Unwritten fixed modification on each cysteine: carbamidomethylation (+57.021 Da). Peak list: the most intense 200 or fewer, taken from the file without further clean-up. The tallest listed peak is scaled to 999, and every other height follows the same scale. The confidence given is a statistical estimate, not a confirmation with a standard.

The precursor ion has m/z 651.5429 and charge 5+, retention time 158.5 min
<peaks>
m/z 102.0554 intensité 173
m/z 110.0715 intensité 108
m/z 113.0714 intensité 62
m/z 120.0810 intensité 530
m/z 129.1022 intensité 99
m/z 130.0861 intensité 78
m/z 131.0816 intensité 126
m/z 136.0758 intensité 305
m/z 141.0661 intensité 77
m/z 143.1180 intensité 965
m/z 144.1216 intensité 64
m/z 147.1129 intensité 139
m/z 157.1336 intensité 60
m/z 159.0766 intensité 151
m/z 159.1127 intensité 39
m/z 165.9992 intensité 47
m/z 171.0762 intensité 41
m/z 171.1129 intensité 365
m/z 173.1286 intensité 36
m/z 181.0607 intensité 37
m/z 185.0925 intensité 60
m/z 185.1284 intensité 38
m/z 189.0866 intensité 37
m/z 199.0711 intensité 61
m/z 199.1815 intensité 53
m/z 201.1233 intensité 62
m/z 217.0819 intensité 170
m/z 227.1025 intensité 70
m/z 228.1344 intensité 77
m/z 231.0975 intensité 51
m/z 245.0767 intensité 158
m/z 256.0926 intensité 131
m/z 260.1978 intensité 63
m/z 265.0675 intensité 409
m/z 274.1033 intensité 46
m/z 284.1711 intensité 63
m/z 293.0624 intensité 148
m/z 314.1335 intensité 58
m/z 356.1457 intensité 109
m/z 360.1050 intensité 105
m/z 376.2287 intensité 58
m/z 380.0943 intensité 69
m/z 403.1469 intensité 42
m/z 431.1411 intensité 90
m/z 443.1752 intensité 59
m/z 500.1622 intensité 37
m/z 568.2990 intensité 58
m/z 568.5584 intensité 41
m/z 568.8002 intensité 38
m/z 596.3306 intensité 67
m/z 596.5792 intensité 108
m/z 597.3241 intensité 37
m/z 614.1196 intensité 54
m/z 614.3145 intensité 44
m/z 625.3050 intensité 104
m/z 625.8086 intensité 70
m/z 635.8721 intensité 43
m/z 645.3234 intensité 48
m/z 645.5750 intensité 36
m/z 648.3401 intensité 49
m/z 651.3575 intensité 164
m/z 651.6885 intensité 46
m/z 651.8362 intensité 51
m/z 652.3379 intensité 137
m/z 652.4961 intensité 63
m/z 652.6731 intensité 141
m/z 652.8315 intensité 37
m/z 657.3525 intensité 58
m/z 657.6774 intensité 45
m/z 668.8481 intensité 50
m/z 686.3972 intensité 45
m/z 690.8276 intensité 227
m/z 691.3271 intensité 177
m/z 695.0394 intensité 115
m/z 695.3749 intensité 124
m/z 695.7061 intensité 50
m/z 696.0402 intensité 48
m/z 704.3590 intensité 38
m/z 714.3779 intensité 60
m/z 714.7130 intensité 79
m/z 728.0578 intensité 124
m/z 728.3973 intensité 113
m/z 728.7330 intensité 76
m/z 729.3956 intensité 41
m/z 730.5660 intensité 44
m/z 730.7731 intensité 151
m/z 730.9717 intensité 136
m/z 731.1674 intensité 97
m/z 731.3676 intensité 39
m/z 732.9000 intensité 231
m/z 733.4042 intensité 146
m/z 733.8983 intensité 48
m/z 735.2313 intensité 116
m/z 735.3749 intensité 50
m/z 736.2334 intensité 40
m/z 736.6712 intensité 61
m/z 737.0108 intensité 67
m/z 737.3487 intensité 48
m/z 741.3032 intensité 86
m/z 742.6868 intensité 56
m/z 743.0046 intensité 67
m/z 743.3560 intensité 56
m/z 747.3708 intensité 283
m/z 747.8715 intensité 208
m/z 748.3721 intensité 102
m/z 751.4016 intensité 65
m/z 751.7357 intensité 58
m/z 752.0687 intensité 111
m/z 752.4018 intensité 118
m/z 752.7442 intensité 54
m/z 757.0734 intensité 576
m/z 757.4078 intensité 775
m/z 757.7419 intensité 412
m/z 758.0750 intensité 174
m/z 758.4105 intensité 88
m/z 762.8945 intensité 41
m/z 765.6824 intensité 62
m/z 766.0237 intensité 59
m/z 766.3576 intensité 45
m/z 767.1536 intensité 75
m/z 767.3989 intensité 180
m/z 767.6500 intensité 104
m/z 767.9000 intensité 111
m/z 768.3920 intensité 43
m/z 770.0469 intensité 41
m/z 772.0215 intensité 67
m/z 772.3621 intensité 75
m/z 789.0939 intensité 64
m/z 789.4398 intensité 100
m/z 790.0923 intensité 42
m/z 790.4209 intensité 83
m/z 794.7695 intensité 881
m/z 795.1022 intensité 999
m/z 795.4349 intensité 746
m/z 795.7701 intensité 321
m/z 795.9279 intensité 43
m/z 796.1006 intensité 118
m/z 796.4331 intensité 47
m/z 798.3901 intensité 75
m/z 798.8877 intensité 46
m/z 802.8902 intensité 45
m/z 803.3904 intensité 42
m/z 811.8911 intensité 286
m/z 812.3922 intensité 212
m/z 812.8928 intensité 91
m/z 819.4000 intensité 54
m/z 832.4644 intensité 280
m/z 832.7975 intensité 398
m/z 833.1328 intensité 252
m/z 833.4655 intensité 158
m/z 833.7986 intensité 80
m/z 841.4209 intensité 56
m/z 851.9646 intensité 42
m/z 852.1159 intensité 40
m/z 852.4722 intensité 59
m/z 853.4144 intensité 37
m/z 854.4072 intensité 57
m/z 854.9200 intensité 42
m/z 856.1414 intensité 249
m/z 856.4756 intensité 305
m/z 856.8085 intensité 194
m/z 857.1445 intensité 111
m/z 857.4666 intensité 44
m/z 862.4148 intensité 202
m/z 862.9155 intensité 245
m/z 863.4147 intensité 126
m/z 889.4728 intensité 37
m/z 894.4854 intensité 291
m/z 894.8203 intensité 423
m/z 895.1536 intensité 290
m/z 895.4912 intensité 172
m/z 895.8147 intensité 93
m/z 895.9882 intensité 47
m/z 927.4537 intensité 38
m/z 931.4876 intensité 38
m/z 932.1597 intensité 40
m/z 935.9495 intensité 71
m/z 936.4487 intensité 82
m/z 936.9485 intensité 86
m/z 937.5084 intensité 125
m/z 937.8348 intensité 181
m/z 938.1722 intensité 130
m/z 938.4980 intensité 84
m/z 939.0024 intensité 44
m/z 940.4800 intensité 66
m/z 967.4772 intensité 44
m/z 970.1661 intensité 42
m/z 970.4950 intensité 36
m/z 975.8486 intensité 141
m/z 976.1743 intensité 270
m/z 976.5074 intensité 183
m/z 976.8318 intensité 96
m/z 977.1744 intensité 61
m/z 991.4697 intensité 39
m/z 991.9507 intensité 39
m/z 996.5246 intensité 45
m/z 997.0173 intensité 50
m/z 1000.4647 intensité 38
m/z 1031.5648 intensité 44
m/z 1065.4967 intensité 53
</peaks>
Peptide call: GLGTDEDAIISVLAYRN(+0.98)TAQRQEIRTAYK
Assignment confidence: 90%
Modified residues: deamidation on N17
Molecular formula: C140H229N41O48
Theoretical neutral mass: 3252.6739 Da
Error: +1.3 ppm
Matched intensity: 53%
Source protein: Annexin A4 (ANXA4, P09525)
Protein positions: 29-57
Taxon: Homo sapiens
Residues the ladder does not order: G1-L2, D5-E6, A14-R16, T18-E23, I24-Y28
Peak identities:
102.0554  Imm-E
129.1022  y1-H2O
130.0861  y1-NH3
131.0816  int. GT-CO
136.0758  Imm-Y
141.0661  int. GT-H2O
143.1180  a2
144.1216  a2 isotope
147.1129  y1
157.1336  int. AI-CO
159.0766  int. GT
171.1129  b2
173.1286  int. IS-CO
185.1284  int. AI
189.0866  int. TD-CO
199.0711  int. TD-H2O
201.1233  int. IS
217.0819  int. TD
228.1344  b3
245.0767  int. DE
256.0926  int. GTD-H2O
274.1033  int. GTD
360.1050  int. DED
376.2287  y6++
403.1469  int. GTDE
431.1411  int. DEDA
657.3525  y16+++
695.0394  y17+++
695.3749  y17+++ isotope
695.7061  y17+++ 2nd isotope
696.0402  y17+++ 3rd isotope
728.0578  y18+++
728.3973  y18+++ isotope
728.7330  y18+++ 2nd isotope
732.9000  y12++
733.4042  y12++ isotope
741.3032  b8-H2O
757.0734  y19+++
757.4078  y19+++ isotope
757.7419  y19+++ 2nd isotope
758.0750  y19+++ 3rd isotope
790.4209  y13++
794.7695  y20+++
795.1022  y20+++ isotope
795.4349  y20+++ 2nd isotope
795.7701  y20+++ 3rd isotope
832.4644  y21+++
832.7975  y21+++ isotope
833.1328  y21+++ 2nd isotope
833.4655  y21+++ 3rd isotope
856.1414  y22+++
856.4756  y22+++ isotope
856.8085  y22+++ 2nd isotope
857.1445  y22+++ 3rd isotope
894.4854  y23+++
894.8203  y23+++ isotope
895.1536  y23+++ 2nd isotope
895.4912  y23+++ 3rd isotope
967.4772  b10-H2O
975.8486  y25+++

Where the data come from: Sample: Homo sapiens. Recorded for this sample: method: Q Exactive, LC-MS/MS. The sample was digested using trypsin. Fragmented by HCD.